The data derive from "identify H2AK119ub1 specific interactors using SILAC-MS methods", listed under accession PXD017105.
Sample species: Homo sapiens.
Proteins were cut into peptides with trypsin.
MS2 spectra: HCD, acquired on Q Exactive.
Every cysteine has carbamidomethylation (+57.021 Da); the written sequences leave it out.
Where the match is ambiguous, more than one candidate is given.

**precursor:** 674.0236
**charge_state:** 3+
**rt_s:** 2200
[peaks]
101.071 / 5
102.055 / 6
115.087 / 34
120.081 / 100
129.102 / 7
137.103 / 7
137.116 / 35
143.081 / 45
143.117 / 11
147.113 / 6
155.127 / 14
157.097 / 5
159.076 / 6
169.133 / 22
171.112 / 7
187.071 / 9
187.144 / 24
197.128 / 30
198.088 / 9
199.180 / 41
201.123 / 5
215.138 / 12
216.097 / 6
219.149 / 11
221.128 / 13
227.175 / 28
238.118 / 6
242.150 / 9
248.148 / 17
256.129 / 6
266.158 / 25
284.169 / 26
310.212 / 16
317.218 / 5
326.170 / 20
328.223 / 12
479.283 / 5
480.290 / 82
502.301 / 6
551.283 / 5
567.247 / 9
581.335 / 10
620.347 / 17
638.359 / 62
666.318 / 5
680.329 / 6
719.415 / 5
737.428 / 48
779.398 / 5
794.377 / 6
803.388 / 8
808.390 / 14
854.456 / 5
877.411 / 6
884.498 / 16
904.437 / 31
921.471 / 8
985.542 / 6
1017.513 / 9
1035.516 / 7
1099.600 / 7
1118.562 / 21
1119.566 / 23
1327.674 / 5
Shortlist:
- AAVGEEK(+8)DINTFVGTPVEK(+8) | 0.99
Chemical formula: C76[13C]12H142N18[15N]4O31
Monoisotopic mass: 2019.0495 Da
Intensity explained: 71%
Backbone bonds with an ion: 12 of 18
Protein match: Proliferation marker protein Ki-67 (MKI67, P46013)
Organism: Homo sapiens
Neutral mass: 2019.049 Da
Residues the ladder does not order: G4-D8, P16-V17
Annotated peaks: imm. E 102.055 | a2 115.087 | imm. F 120.081 | VG-CO internal 129.102 | y1-H2O 137.116 | b2 143.081 | AV-CO internal 143.117 | y1 155.127 | VG internal 157.097 | GT internal 159.076 | PV-CO internal 169.133 | AV internal 171.112 | GE internal 187.071 | PV internal 197.128 | NT-H2O internal 198.088 | NT internal 216.097 | GTP-H2O internal 238.118 | b3 242.150 | GTP internal 256.129 | y2-H2O 266.158 | y2 284.169 | PVE internal 326.170 | y4 480.290 | y5 581.335 | y6-H2O 620.347 | y6 638.359 | y7-H2O 719.415 | y7 737.428 | b8 808.390 | y8 884.498 | b9 921.471 | y9 985.542 | b10-H2O 1017.513 | b10 1035.516 | b11-H2O 1118.562 | b11-H2O 13C 1119.566